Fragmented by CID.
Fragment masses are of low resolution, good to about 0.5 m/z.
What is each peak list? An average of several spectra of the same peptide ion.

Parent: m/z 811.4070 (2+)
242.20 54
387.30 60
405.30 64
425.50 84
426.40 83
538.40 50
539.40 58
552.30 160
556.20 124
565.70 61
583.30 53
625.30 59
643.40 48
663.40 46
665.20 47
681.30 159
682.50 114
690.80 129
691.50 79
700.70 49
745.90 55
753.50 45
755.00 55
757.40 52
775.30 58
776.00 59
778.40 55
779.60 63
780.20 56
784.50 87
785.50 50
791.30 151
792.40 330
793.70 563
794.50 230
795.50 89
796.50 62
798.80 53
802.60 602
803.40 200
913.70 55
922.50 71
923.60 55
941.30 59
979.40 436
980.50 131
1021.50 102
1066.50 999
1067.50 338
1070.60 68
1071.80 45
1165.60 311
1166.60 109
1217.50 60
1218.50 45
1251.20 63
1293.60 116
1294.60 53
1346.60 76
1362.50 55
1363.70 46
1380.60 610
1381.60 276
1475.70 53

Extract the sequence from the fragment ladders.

The precursor appears at m/z 811.4070 with charge 2+; its neutral mass is 1620.799 Da.

The y series is read from the C-terminus and starts from water plus a proton (19.018):
y(n) 405.30: +386.28 = a gap that this step does not resolve
y(n) 552.30: +147.00 = F
y(n) 681.30: +129.00 = E
y(n) 922.50: +241.20 = possibly K/Q + L/I (order not shown)
y(n) 979.40: +56.90 = G
y(n) 1066.50: +87.10 = S
y(n) 1165.60: +99.10 = V
y(n) 1293.60: +128.00 = K/Q
y(n) 1380.60: +87.00 = S
MH+ minus the last y ion: 241.21 = possibly K/Q + L/I (order not shown)

b series, read from the N-terminus, beginning at a proton (1.007):
b2 242.20: +241.19 = possibly K/Q + L/I (order not shown)
b(n) 556.20: +314.00 = possibly K/Q + W (order not shown)
b(n) 643.40: +87.20 = S
b(n) 1070.60: +427.20 = a gap that this step does not resolve
b(n) 1217.50: +146.90 = F
b(n) 1346.60: +129.10 = E
b(n) 1475.70: +129.10 = E
From the last b ion up to MH+ less water: 128.10 = K/Q

So far the sequence reads <gap 241.19>S(K/Q)VSG<gap 241.20>EFEE(K/Q), with masses in place of the unread parts.

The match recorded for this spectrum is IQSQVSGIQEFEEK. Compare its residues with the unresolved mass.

The gap of 241.19 is IQ, calculated 241.143.
The gap of 241.20 is IQ, calculated 241.143.
The peptide's calculated mass is 1620.800 Da.

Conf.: confident, 99%
Fragment assignments: y3 +EEK 405.30 | y4 +F 552.30 | y5 +E 681.30 | y7 +IQ 922.50 | y8 +G 979.40 | y9 +S 1066.50 | y10 +V 1165.60 | y10(2+) 583.30 | y11 +Q 1293.60 | y12 +S 1380.60 | y12(2+) 690.80 | y13(2+) +Q 755.00 | b2 +IQ 242.20 | b5 +SQV 556.20 | b6 +S 643.40 | b10 1070.60 | b11 +F 1217.50 | b12 +E 1346.60 | b13 +E 1475.70 | y6-H2O 791.30 | y6-NH3 792.40 | b5-H2O 538.40 | b5-NH3 539.40 | b6-H2O 625.30 | precursor-H2O(2+) 802.60 | y8 iso1 980.50 | y9 iso1 1067.50 | y10 iso1 1166.60 | b11 iso1 1218.50 | y11 iso1 1294.60 | y12 iso1 1381.60